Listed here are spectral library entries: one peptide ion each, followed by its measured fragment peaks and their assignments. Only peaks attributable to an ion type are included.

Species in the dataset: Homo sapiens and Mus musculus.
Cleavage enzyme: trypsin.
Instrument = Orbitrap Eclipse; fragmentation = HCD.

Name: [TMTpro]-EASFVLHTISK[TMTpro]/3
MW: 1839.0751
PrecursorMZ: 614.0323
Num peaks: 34
120.0805 28 immonium F
221.1031 6 internal HT-H2O
223.1553 5 internal LH-CO
239.1137 15 internal HT
251.1500 13 internal LH
305.2143 23 tag ion
334.1874 6 internal LHT-H2O
352.1977 6 internal LHT
406.2619 5 a1
434.2570 24 b1
436.2695 15 y5-H2O^2
451.3199 47 y1
505.2939 15 b2
538.3520 68 y2
544.8065 7 b7^2
564.3319 4 a3
574.3159 21 b3-H2O
586.3256 6 b8-H2O^2
592.3263 47 b3
595.3313 4 b8^2
595.8324 4 b8^2+i
608.3619 4 precursor-NH3^3
651.4360 34 y3
711.3995 26 a4
721.3840 22 b4-H2O
734.4720 4 y4-H2O
739.3943 100 b4
752.4830 37 y4
810.4673 14 a5
838.4620 90 b5
871.5295 6 y5-H2O
889.5418 10 y5
923.5515 5 a6
951.5457 53 b6
Match confidence: almost certain